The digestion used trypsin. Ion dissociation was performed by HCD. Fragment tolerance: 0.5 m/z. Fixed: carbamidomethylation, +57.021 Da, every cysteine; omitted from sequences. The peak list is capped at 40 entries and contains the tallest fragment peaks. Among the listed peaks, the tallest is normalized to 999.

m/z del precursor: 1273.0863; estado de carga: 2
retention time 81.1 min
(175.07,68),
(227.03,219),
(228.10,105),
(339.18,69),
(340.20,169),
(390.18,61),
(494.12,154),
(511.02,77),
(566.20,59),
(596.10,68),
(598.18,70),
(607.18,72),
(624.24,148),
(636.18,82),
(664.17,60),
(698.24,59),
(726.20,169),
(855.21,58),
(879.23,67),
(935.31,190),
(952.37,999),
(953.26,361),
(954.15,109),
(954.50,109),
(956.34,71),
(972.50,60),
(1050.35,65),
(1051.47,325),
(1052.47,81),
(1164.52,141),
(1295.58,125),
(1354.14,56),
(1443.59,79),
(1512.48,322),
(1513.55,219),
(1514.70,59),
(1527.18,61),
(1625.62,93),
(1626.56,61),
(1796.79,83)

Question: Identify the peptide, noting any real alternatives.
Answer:
* VFYPELGNIGCMIVPECNNYR: near certain, 99%

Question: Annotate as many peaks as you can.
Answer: 175.07 y1, 566.20 y4, 636.18 b5, 726.20 y5, 855.21 y6, 935.31 y7-NH3, 952.37 y7, 953.26 y7 iso1, 1051.47 y8, 1052.47 y8 iso1, 1164.52 y9, 1295.58 y10, 1512.48 y12, 1513.55 y12 iso1, 1625.62 y13, 1626.56 y13 iso1, 1796.79 y15

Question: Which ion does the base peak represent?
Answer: The identity of the m/z 952.37 peak is y7: the last 7 residues (PECNNYR), charge 1+.

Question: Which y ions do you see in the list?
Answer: y1, y4, y5, y6, y7, y8, y9, y10, y12, y13 and y15.